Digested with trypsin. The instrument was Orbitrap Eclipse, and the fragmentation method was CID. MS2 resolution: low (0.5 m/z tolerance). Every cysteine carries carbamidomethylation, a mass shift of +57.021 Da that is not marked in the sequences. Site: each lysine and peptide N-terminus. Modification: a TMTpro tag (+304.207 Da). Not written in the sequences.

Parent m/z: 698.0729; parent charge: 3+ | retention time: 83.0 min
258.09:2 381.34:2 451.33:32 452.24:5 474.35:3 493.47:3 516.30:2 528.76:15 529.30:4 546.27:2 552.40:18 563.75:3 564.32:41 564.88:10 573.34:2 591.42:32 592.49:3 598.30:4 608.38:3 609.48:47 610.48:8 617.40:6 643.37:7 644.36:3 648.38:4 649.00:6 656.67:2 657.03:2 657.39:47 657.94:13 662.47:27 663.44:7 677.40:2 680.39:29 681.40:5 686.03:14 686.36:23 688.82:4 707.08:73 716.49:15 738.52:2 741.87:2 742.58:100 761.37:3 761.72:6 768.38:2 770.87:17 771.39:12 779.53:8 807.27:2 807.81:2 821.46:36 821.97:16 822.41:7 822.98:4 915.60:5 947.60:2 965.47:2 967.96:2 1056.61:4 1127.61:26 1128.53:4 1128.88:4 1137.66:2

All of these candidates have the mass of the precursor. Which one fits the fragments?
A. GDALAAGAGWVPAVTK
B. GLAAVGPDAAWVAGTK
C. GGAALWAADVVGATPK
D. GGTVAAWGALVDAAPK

Selected: B, GLAAVGPDAAWVAGTK. b and y ions matched: 4 for A, 13 for B, 3 for C and 4 for D.

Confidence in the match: firm
Identified fragments: {"451.33": "y1", "452.24": "y1 M+1", "493.47": "b8(2+)", "528.76": "b9(2+)", "552.40": "y2", "564.32": "b10(2+)", "591.42": "y3-H2O", "609.48": "y3", "610.48": "y3 M+1", "617.40": "b4", "648.38": "b11-H2O(2+)", "657.39": "b11(2+)", "662.47": "y4-H2O", "680.39": "y4", "681.40": "y4 M+1", "688.82": "y11(2+)", "707.08": "b12(2+)", "716.49": "b5", "738.52": "y12(2+)", "742.58": "b13(2+)", "770.87": "b14(2+)", "779.53": "y5", "821.46": "b15(2+)", "947.60": "y6-H2O", "1056.61": "b9", "1127.61": "b10", "1128.53": "b10 M+1"}